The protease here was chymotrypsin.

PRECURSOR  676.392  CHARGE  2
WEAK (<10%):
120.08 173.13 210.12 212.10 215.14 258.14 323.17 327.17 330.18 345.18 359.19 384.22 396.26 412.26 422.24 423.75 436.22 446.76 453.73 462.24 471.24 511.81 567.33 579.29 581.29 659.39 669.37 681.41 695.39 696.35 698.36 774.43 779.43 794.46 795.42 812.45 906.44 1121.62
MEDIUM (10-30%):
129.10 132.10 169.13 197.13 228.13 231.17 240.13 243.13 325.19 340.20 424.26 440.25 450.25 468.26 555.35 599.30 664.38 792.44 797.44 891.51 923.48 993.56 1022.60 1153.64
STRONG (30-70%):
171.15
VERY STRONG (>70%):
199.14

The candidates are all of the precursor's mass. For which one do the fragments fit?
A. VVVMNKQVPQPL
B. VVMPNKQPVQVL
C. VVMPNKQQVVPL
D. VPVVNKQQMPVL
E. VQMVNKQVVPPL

B, peptide VVMPNKQPVQVL. b and y ions matched: 3 for A, 12 for B, 9 for C, 5 for D and 2 for E.

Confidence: very strong, 99%
Peaks accounted for: 132.10 is y1+, 171.15 is a2+, 199.14 is b2+, 231.17 is y2+, 325.19 is int QPV, 330.18 is b3+, 340.20 is int PNK, 424.26 is int PVQV, 468.26 is int PNKQ, 471.24 is int MPNK, 511.81 is y9++, 555.35 is y5+, 664.38 is int PNKQPV, 669.37 is b6+, 779.43 is b7-H2O+, 797.44 is b7+, 993.56 is b9+, 1022.60 is y9+, 1121.62 is b10+, 1153.64 is y10+